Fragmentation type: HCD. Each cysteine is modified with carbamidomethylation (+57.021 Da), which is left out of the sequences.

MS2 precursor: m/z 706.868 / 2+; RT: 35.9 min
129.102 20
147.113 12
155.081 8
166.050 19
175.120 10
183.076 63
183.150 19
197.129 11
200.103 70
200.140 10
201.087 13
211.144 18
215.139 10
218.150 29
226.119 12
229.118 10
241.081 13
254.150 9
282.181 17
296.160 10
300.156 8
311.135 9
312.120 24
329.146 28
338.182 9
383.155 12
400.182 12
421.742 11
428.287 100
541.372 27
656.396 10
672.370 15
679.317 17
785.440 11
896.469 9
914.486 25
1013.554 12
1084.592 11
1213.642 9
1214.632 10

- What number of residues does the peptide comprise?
  Its length is 13 residues.

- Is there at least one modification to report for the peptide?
  Negative.

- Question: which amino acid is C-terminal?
  That is lysine (K).

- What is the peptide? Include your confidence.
  AQEAVEEDIPIAK
Match probability: 99%

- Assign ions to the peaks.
  129.102 y1-H2O | 147.113 y1 | 183.076 b2-NH3 | 183.150 int(IP-CO) | 200.103 b2 | 200.140 y2-H2O | 201.087 int(EA) | 211.144 int(IP) | 218.150 y2 | 229.118 int(VE) | 282.181 int(PIA) | 300.156 int(EAV) | 311.135 b3-H2O | 312.120 b3-NH3 | 329.146 b3 | 383.155 b4-NH3 | 400.182 b4 | 428.287 y4 | 541.372 y5 | 656.396 y6 | 785.440 y7 | 896.469 y8-H2O | 914.486 y8 | 1013.554 y9 | 1084.592 y10 | 1213.642 y11

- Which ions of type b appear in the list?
  b2, b3 and b4.